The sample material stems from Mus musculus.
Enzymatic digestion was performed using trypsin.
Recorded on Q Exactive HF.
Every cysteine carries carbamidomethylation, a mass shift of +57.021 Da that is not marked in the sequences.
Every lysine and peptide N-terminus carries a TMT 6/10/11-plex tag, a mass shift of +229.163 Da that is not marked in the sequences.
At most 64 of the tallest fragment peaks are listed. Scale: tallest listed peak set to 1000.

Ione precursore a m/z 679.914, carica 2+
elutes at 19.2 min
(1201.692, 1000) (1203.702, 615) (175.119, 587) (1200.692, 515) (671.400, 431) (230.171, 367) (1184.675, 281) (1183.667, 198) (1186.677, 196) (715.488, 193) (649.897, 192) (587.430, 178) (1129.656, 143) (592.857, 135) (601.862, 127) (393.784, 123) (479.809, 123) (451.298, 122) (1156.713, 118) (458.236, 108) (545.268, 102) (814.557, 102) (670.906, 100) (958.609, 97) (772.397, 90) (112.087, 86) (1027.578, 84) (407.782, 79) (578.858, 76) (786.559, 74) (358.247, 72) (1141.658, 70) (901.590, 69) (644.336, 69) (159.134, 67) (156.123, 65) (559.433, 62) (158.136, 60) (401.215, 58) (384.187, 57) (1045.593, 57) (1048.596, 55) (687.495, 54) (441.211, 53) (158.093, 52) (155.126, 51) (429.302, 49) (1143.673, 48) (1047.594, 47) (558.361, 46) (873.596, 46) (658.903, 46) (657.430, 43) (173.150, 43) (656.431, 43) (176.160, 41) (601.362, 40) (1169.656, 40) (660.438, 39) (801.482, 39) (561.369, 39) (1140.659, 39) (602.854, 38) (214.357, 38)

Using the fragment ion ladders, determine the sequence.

The neutral mass calculated from the precursor m/z 679.914 and charge 2+ is 1357.813 Da.

Here is the y series, read from the C-terminus and starting from water plus a proton (19.018):
y1 175.119: +156.101 = R
y3 401.215: +226.096 = a gap that fits E + P (order open)
y4 458.236: +57.021 = G
y5 545.268: +87.032 = S
y6 644.336: +99.068 = V
y7 772.397: +128.061 = Q
Subtracting the last y ion from MH+: 586.42 = K(+229.16) with the terminal +229.16

b ions, from the N-terminus, starting at a proton (1.007):
b1 587.430: +586.423 = K(+229.16) with the terminal +229.16
b2 715.488: +128.058 = Q
b3 814.557: +99.069 = V
b4 901.590: +87.033 = S
b5 958.609: +57.019 = G
MH+ less water exceeds the last b ion by 382.20, corresponding to an unassigned stretch

Together the steps give KQVSG<226.096>R, with each open stretch written as its mass.

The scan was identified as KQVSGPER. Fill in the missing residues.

226.096 = PE (calculated 226.095)
Its calculated mass is 1357.808 Da, and the precursor gives 1357.813.

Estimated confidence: very strong
Ions assigned: 175.12 (y(1)+ +R), 401.22 (y(3)+ +PE), 458.24 (y(4)+ +G), 545.27 (y(5)+ +S), 644.34 (y(6)+ +V), 772.40 (y(7)+ +Q), 587.43 (b(1)+ +K), 715.49 (b(2)+ +Q), 814.56 (b(3)+ +V), 901.59 (b(4)+ +S), 451.30 (b(4)++), 958.61 (b(5)+ +G), 479.81 (b(5)++), 592.86 (b(7)++ +PE), 158.09 (y(1)-NH3+), 384.19 (y(3)-NH3+), 441.21 (y(4)-NH3+), 559.43 (a(1)+), 687.50 (a(2)+), 786.56 (a(3)+), 873.60 (a(4)+), 670.91 (parent-H2O++), 671.40 (parent-NH3++), 112.09 (imm R-NH3), 230.17 (tag ion)